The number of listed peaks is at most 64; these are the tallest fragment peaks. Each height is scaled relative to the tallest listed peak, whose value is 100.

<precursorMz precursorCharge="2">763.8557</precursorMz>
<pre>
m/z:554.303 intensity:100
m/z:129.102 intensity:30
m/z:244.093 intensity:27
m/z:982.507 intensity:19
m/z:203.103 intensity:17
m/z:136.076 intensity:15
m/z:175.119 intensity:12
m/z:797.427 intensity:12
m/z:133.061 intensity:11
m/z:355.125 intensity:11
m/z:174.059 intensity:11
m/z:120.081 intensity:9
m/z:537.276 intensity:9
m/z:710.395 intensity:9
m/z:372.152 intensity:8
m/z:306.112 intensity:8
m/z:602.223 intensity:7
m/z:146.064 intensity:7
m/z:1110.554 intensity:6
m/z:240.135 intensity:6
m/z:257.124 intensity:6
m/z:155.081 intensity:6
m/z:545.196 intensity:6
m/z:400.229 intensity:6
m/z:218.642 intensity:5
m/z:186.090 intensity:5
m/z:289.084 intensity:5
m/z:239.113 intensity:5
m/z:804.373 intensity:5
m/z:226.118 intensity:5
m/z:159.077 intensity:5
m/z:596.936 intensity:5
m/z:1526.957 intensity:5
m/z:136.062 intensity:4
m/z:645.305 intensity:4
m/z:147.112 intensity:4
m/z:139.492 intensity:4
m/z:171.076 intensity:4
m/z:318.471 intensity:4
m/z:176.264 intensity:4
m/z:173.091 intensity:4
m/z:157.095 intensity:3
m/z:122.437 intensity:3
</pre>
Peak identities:
146.064	a1
155.081	int. PG
174.059	b1
175.119	y1
226.118	int. GPA
244.093	int. DQ
257.124	int. QQ
289.084	b2
372.152	int. DQQ
400.229	y4
537.276	y6-NH3
545.196	b4
554.303	y6
602.223	b5
710.395	y8
797.427	y9
982.507	y11
1110.554	y12
Match: (+42.01)-MDQQGQSGVPGPAGR - 99%
Modified residues: acetylation on the N-terminus; Precursor mass error: +1.6 ppm; Explained intensity: 59%; Cleavages seen: 10 of 14; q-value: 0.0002; Precursor neutral mass: 1525.697 Da; Order not shown by the fragments: G8-V9, P10-G11, P12-G14

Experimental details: Experimental condition: material: conidial surface peptides (trypsin shaving); medium: potato dextrose agar. Enzyme: trypsin. The instrument was Q Exactive HF.